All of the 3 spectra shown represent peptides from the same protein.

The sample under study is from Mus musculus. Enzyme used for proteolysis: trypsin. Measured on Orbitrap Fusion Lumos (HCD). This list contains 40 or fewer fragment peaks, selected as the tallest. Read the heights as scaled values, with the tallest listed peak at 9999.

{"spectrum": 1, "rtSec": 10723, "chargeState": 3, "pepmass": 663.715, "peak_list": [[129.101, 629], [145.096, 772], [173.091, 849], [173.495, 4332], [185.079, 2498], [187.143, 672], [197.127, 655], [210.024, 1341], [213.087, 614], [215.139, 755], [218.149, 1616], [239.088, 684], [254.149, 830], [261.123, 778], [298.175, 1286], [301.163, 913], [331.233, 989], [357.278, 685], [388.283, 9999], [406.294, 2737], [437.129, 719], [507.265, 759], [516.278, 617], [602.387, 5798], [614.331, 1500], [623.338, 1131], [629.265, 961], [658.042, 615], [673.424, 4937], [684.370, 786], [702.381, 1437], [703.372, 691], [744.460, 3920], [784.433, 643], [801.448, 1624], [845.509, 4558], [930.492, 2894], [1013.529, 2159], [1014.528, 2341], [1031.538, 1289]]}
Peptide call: YPLLNTVETLTAAGTLIAK
Estimated confidence: near certain, 99%
Fragment assignments: 129.101 [y1-H2O]; 145.096 [int. TA-CO]; 173.091 [int. TA]; 187.143 [int. TL-CO]; 197.127 [int. TL-H2O]; 215.139 [int. TL]; 218.149 [y2]; 261.123 [b2]; 331.233 [y3]; 602.387 [y6]; 658.042 [parent-NH3+++]; 673.424 [y7]; 684.370 [b6-H2O]; 702.381 [b6]; 744.460 [y8]; 801.448 [b7]; 845.509 [y9]; 930.492 [b8]; 1013.529 [b9-H2O]; 1014.528 [b9-H2O isotope]; 1031.538 [b9]

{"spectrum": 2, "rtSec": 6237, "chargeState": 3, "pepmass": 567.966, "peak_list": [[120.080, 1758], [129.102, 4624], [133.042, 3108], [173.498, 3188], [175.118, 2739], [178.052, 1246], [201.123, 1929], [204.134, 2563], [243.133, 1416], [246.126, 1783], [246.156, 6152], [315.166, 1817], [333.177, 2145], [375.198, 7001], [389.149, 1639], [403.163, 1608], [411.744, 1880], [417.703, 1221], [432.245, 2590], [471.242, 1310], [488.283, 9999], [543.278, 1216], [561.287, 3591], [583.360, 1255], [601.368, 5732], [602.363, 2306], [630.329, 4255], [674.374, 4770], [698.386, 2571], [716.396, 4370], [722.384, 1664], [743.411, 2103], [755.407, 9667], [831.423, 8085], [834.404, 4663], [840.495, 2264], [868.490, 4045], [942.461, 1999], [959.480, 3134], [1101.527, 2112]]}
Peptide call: LKEC[Carbamidomethyl]VLQDDLLEAR
Estimated confidence: near certain, 98%
Fragment assignments: 133.042 [imm. C(cam)]; 175.118 [y1]; 243.133 [int. LE]; 246.156 [y2]; 375.198 [y3]; 389.149 [int. EC[Carbamidomethyl]V]; 471.242 [y8-H2O++]; 488.283 [y4]; 583.360 [y5-H2O]; 601.368 [y5]; 630.329 [b5]; 698.386 [y6-H2O]; 716.396 [y6]; 743.411 [b6]; 831.423 [y7]; 942.461 [y8-NH3]; 959.480 [y8]; 1101.527 [b9]

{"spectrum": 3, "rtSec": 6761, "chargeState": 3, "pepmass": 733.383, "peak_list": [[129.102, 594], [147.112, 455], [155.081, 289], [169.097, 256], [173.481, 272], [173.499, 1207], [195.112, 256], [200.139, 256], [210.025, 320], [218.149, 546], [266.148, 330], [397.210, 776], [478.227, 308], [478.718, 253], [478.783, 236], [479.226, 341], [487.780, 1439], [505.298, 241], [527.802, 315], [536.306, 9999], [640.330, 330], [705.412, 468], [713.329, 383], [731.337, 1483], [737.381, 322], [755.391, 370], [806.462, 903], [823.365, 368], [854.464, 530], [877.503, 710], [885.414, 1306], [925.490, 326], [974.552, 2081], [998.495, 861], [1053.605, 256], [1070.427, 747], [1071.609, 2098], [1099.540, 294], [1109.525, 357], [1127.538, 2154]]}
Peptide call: KDWTEAPGLEPPATSLSTVAK
Estimated confidence: near certain, 99%
Fragment assignments: 129.102 [y1-H2O]; 147.112 [y1]; 155.081 [int. PG]; 169.097 [int. AP]; 195.112 [int. PP]; 200.139 [y2-H2O]; 218.149 [y2]; 266.148 [int. PPA]; 397.210 [int. PGLE]; 487.780 [y10++]; 505.298 [y5]; 536.306 [y11++]; 705.412 [y7]; 713.329 [b6-H2O]; 731.337 [b6]; 806.462 [y8]; 877.503 [y9]; 885.414 [b8]; 974.552 [y10]; 998.495 [b9]; 1053.605 [y11-H2O]; 1071.609 [y11]; 1099.540 [a10]; 1109.525 [b10-H2O]; 1127.538 [b10]

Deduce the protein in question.
Rho GTPase-activating protein 45 (Arhgap45, Q3TBD2).

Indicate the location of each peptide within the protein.
KDWTEAPGLEPPATSLSTVAK (36-56), LKECVLQDDLLEAR (132-145), YPLLNTVETLTAAGTLIAK (167-185).

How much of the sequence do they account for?
5% coverage, from 54 of 1116 residues.